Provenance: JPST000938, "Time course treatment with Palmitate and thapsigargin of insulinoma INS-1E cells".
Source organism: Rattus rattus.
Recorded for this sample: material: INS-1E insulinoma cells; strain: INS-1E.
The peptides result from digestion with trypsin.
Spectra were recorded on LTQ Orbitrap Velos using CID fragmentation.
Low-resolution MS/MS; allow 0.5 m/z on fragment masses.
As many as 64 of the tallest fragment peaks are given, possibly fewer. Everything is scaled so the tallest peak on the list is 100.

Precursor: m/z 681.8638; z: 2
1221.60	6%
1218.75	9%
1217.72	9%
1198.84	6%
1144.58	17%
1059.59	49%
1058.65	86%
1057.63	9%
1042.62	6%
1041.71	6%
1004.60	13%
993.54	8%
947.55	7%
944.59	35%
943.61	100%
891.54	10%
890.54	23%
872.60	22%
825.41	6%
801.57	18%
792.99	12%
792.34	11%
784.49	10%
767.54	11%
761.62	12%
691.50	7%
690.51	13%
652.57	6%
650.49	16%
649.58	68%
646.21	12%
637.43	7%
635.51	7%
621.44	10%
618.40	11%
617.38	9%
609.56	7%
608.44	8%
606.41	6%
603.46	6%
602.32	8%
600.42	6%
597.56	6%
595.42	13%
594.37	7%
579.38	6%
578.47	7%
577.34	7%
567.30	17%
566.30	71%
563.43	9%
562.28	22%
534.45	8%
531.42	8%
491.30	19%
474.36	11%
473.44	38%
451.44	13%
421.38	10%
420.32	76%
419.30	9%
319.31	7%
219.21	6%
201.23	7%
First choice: (+304.21)-DAAQAEGGLAR
ID confidence: 0.99
Alternative assignments: none in contention
Modifications: an iTRAQ 8-plex tag on the N-terminus | Formula: C49[13C]7H95N18[15N]O20 | Calculated monoisotopic mass: 1361.7206 Da | Explained intensity: 43%
Fragment ions:
y5	473.44
y6	602.32
y8	801.57
y9	872.60
y10	943.61
b1	420.32
b2	491.30
b3	562.28
b4	690.51
b5	761.62
b6	890.54
b7	947.55
b8	1004.60
y8-NH3	784.49
a3	534.45
b1 M+1	421.38
y5 M+1	474.36
b3 M+1	563.43
b4 M+1	691.50
b6 M+1	891.54
y10 M+1	944.59